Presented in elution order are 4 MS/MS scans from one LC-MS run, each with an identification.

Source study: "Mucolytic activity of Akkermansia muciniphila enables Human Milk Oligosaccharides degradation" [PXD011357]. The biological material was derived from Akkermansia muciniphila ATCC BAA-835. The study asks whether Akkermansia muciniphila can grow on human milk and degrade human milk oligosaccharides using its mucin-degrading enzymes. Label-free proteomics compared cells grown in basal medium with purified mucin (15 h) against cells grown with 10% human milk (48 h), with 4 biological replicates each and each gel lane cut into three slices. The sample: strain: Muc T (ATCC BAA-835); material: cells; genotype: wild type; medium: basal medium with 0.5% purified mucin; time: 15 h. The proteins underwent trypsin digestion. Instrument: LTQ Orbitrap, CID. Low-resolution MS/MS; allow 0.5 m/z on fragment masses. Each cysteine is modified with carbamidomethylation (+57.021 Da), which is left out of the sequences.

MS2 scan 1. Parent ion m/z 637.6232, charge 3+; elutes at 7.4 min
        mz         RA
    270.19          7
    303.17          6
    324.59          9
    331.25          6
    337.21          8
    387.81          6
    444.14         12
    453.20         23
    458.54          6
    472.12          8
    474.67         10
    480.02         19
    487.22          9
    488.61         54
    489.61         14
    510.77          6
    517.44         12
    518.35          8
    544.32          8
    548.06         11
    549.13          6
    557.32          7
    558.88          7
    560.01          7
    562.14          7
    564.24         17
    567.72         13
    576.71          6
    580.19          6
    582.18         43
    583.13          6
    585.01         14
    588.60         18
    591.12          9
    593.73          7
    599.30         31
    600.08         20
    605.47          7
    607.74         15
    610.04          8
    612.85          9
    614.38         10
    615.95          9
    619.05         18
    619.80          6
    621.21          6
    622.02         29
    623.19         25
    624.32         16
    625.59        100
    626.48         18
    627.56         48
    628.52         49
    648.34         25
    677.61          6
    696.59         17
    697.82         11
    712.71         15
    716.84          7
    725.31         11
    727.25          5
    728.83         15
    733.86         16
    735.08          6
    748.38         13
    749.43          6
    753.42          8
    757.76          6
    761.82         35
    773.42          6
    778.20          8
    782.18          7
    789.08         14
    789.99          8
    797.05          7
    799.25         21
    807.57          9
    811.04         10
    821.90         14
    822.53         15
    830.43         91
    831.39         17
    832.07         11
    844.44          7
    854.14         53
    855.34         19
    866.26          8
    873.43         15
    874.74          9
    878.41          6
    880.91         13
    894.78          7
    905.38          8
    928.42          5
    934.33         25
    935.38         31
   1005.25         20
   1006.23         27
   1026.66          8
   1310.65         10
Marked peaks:
324.59: b6 2+
453.20: b8 2+
488.61: b9 2+
517.44: b10 2+
567.72: y12 2+
582.18: b11 2+
648.34: b6
725.31: b14 2+
748.38: y8
749.43: y8 13C
830.43: y17 2+
854.14: b17 2+
873.43: b18-H2O 2+
905.38: b8
934.33: y10
1005.25: y11
Suggested sequence: IHKGPDQEAGEDDGAGEGK picked at isotope +1
ID confidence: 0.99
Not ruled out: n/a
Elemental formula: C77H120N24O33; Bond coverage: 9 of 18; Protein match: Cytochrome bd ubiquinol oxidase subunit I (Amuc_1695, B2UM69); Location: 433-451; Species: Akkermansia muciniphila

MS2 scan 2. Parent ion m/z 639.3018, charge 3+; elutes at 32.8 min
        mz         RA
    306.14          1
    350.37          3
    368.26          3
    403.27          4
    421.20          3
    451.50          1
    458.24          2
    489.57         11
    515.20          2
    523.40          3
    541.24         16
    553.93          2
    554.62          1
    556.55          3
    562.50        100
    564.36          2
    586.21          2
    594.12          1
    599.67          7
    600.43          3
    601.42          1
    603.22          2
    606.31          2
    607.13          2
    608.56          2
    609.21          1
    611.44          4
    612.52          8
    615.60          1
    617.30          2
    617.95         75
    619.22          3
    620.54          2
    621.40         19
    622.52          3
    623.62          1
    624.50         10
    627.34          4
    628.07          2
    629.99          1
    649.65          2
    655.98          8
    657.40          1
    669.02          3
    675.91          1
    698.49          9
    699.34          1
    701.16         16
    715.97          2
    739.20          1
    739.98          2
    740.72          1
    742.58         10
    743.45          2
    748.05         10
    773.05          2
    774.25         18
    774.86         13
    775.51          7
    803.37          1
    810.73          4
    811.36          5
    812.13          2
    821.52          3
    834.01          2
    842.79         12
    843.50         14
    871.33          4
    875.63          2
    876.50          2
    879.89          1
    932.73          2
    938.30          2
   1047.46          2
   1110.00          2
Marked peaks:
368.26: b3
421.20: y3
489.57: y8 2+ or b8-H2O 2+
562.50: y13 3+
627.34: y10 2+
701.16: y11 2+
748.05: b12 2+
774.25: y12 2+
821.52: b13 2+
842.79: y13 2+
938.30: b7
Suggested sequence: TEHM[Oxidation]FFEGDRIDFVR picked at isotope +1
ID confidence: 0.99
Not ruled out: n/a
Elemental formula: C85H123N23O26S; Bond coverage: 7 of 14; Protein match: Pyruvate, phosphate dikinase (Amuc_1974, B2UNS1); Location: 602-616; Species: Akkermansia muciniphila

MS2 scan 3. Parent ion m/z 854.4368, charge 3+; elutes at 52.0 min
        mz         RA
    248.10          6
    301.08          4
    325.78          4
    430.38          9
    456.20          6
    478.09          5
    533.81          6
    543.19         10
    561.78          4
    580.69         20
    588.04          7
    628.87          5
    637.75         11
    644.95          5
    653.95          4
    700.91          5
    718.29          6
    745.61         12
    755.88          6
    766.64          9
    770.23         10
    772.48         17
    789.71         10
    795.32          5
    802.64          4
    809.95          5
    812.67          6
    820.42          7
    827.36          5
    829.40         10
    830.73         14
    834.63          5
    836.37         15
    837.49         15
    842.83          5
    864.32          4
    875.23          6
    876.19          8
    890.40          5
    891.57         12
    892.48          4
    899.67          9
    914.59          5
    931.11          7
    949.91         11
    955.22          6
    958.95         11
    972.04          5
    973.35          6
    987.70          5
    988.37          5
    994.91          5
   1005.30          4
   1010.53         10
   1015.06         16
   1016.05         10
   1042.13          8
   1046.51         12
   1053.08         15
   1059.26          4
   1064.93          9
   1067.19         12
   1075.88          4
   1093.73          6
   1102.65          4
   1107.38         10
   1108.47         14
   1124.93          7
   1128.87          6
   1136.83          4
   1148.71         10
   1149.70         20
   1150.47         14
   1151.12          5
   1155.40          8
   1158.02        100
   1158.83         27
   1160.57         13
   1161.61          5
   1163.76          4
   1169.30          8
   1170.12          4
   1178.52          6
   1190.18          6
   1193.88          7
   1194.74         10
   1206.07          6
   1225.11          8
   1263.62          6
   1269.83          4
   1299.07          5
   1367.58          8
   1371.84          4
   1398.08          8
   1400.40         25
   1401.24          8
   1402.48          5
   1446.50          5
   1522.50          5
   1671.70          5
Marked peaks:
430.38: y4
456.20: b4
543.19: y5
580.69: y10 2+
637.75: y11 2+
700.91: b13 2+
829.40: b7
931.11: y17 2+
973.35: b9
987.70: y18 2+
1046.51: y9-NH3
1053.08: y19 2+
1160.57: y10
1161.61: y10 13C
Suggested sequence: DQVIMIEGSANELPEEDFIAALR picked at isotope +1
ID confidence: 0.99
Not ruled out: n/a
Elemental formula: C111H178N28O39S; Bond coverage: 9 of 22; Protein match: Polyribonucleotide nucleotidyltransferase (pnp, B2UNA9); Location: 183-205; Species: Akkermansia muciniphila

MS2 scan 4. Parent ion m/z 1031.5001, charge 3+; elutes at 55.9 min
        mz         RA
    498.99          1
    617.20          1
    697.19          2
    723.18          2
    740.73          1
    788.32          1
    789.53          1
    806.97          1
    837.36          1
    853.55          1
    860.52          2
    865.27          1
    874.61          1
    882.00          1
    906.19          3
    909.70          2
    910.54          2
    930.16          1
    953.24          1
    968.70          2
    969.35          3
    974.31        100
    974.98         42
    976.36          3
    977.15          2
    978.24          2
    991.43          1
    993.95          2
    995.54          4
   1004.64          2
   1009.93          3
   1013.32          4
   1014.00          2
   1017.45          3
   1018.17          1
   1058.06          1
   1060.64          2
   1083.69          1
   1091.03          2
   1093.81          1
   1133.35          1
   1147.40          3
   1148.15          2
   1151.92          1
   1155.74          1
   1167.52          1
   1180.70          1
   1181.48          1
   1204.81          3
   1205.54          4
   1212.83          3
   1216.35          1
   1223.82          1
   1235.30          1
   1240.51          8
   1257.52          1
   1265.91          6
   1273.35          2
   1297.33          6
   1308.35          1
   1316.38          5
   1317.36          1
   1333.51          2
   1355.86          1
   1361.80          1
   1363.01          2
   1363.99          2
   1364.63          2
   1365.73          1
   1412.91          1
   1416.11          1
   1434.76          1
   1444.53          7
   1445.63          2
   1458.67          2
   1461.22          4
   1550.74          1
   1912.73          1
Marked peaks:
906.19: y8
909.70: y18 2+
974.31: y19 2+ or y28 3+
1091.03: y21 2+
1147.40: y22 2+
1204.81: y23 2+
1240.51: y24 2+
1265.91: b25 2+
1273.35: b12
1297.33: y25 2+
1316.38: y12-NH3
1317.36: y12-NH3 13C
1333.51: y12
1444.53: y13-NH3
1445.63: y13-NH3 13C
1461.22: y28 2+
Suggested sequence: GIPCAIADIFSQGGEGGKDLAQM[Oxidation]VVEAADR picked at isotope +1
ID confidence: 0.98
Not ruled out: n/a
Elemental formula: C130H211N37O46S2; Bond coverage: 10 of 29; Protein match: Formate--tetrahydrofolate ligase (fhs, B2UN63); Location: 402-431; Species: Akkermansia muciniphila